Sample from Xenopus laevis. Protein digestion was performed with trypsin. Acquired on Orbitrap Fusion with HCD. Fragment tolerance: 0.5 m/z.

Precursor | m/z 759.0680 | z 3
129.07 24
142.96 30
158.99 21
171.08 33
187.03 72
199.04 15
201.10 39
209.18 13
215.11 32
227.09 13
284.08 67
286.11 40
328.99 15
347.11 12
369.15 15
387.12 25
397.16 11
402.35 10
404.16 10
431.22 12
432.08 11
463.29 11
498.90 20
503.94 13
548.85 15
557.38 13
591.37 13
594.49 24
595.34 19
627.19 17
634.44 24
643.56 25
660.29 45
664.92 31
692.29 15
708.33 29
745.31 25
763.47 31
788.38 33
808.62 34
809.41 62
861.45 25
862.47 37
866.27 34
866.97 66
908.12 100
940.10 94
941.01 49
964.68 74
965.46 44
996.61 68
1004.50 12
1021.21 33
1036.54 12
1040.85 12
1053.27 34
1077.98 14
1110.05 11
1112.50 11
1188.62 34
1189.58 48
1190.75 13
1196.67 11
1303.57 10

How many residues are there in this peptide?
Peptide length = 20 residues.

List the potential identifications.
GLLLM[+15.9949]DTTFRDAHQSLLATR, 0.99

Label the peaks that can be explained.
347.11 y3+, 660.29 y6+, 788.38 y7+, 463.29 y8++, 498.90 y9++, 634.44 y11++, 708.33 y12++, 809.41 y14++, 866.27 y15++, 940.10 y16++, 627.19 y16+++, 664.92 y17+++, 1053.27 y18++, 1110.05 y19++, 171.08 b2+, 284.08 b3+, 397.16 b4+, 199.04 b4++, 861.45 b8+, 431.22 b8++, 996.61 y17++ or y9+

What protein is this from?
Pyruvate carboxylase (LOC108715122, A0A1L8GCZ4), residues 562 to 581; it is shared, with other genes numbering 1.

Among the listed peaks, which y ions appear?
y3, y6, y7, y8, y9, y11, y12, y14, y15, y16, y17, y18 and y19.

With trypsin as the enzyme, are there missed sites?
Missed after R10; count 1.

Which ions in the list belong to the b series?
b2, b3, b4 and b8.